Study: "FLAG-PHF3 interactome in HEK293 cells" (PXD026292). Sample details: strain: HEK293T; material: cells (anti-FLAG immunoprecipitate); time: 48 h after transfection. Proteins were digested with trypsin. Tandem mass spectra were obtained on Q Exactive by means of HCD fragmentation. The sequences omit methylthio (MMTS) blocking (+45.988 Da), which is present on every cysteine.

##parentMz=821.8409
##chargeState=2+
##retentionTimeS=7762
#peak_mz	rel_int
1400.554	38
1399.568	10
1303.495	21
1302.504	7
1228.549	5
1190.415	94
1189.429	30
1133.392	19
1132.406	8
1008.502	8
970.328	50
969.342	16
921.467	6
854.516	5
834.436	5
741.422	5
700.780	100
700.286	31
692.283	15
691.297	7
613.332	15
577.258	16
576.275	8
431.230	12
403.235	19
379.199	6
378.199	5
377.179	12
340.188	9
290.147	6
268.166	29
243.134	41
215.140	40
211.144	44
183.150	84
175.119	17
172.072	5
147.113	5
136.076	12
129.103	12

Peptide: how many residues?
14 residues in total.

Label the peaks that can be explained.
[(175.12, "y1"), (290.15, "y2"), (377.18, "y3"), (577.26, "y5"), (692.28, "y6"), (970.33, "y8"), (1133.39, "y9"), (1190.42, "y10"), (1303.50, "y11"), (1400.55, "y12"), (700.78, "y12²⁺"), (243.13, "b2"), (340.19, "b3"), (215.14, "a2"), (183.15, "PL-CO internal"), (211.14, "PL internal"), (268.17, "PLG internal"), (431.23, "PLGY internal"), (136.08, "immonium Y")]

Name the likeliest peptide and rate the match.
1) IEPLGYCEDAESN[Deamidated]R (prob. 0.99)

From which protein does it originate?
PHD finger protein 3 (PHF3, Q92576), residues 396 to 409.

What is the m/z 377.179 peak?
m/z 377.179 is due to y3, that is, the last 3 residues (SNR), charge 1+.